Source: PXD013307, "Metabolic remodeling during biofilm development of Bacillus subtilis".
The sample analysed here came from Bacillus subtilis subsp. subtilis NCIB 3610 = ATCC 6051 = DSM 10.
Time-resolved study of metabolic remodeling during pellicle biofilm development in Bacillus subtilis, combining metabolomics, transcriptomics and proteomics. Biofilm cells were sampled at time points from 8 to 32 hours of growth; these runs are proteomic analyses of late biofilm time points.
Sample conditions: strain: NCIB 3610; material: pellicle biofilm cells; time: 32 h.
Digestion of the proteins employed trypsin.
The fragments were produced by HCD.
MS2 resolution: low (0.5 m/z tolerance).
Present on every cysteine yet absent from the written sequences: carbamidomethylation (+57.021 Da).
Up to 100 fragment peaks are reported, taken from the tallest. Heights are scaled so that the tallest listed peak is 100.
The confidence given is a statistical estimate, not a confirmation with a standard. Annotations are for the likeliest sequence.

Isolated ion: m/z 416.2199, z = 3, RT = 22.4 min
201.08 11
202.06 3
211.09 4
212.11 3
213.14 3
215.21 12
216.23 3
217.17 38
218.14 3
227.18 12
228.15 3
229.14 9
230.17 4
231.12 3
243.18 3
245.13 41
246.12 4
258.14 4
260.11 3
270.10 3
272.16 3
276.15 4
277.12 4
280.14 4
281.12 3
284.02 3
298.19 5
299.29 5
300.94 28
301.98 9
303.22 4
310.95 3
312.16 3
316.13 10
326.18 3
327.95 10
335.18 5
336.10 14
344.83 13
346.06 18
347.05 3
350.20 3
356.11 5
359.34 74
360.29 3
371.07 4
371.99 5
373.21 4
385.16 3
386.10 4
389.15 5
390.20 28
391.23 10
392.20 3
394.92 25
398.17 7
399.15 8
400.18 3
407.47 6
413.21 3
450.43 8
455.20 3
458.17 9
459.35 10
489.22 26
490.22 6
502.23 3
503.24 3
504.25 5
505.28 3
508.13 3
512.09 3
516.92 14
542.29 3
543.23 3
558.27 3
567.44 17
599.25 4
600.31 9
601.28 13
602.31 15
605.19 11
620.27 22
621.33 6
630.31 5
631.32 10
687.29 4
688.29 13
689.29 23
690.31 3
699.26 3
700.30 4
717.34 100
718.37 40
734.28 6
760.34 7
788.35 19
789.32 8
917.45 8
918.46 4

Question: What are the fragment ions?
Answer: y3 (390.20) | y4 (489.22) | y4++ (245.13) | y5 (620.27) | y6 (717.34) | y6++ (359.34) | y7 (788.35) | y7++ (394.92) | y8 (917.45) | y8++ (459.35) | y9++ (516.92) | y9+++ (344.83) | y10++ (567.44) | b2 (215.21) | y5-H2O (602.31) | y3 isotope (391.23) | y4 isotope (490.22) | y5 isotope (621.33) | y6 isotope (718.37) | y7 isotope (789.32) | y8 isotope (918.46)

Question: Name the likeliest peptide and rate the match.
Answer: LTDEAPMVSKR
Match probability: 0.99

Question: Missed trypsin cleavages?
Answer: The number of missed sites is 1: after K10.

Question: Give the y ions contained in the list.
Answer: y3, y4, y5, y6, y7, y8, y9 and y10.